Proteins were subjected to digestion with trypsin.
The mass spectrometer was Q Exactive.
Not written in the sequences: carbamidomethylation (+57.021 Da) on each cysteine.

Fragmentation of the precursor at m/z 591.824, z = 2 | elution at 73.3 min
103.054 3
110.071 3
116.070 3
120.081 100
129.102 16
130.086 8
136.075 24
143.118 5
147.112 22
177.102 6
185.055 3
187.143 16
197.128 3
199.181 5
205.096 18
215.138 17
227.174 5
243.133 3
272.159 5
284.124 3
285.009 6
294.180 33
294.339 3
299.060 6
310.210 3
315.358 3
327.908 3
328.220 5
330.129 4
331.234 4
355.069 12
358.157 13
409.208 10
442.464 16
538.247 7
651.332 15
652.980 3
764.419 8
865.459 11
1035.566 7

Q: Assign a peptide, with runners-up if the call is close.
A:
1. FGITLLEDFK	99%

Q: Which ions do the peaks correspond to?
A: y1+ (147.112); y2+ (294.180); y3+ (409.208); y4+ (538.247); y5+ (651.332); y6+ (764.419); y7+ (865.459); y9+ (1035.566); b2+ (205.096); y1-H2O+ (129.102); y1-NH3+ (130.086); a2+ (177.102); int(IT-CO) (187.143); int(IT-H2O) (197.128); int(LL-CO) (199.181); int(IT) (215.138); int(LL) (227.174); int(LE) (243.133); int(GIT) (272.159); int(ITL-H2O) (310.210); int(ITL) (328.220); int(LED) (358.157); Imm-F (120.081)

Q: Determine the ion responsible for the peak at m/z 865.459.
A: m/z 865.459 = y7+; the last 7 residues (TLLEDFK), charge 1+.